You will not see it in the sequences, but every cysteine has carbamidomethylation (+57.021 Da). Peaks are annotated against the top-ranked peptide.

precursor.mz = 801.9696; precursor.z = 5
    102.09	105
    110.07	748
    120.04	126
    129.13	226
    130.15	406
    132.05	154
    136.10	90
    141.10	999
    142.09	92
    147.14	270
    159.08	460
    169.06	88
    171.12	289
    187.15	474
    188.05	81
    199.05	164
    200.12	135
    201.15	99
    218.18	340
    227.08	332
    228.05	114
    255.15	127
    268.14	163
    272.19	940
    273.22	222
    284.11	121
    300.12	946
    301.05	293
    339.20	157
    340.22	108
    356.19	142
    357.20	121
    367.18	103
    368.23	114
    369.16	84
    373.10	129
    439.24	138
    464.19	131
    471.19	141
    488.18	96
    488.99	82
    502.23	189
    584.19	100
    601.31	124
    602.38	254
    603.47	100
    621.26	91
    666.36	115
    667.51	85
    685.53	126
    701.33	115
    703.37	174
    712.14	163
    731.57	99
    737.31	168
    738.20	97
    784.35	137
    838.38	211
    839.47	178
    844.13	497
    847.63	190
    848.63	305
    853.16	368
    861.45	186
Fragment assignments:
y_1 +K 147.14
y_2 +A 218.18
y_4 +FV 464.19
y_7 +ASD 737.31
y_8 +T 838.38
y_15(2+) 844.13
b_2 +LW 300.12
a_2 272.19
y_6 or y_12(2+) 666.36
Imm-H 110.07
Imm-F 120.04
Imm-Y 136.10
Imm-W 159.08
y_7 isotope 738.20
Best candidate: LWLGEPEGTATDRWYDEYHPEEDLQHTASDFVAK
Confidence: probable
Mass error: -0.3 ppm | Bonds covered: 7 of 33 | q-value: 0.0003 | Precursor neutral mass: 4004.812 Da | Residues whose order the peaks leave open: L1-W2, L3-H19, P20-H26, A28-D30, F31-V32

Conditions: Digestion protease: trypsin. MS used: Orbitrap Fusion Lumos. The fragment scans are low resolution (about ±0.5 m/z).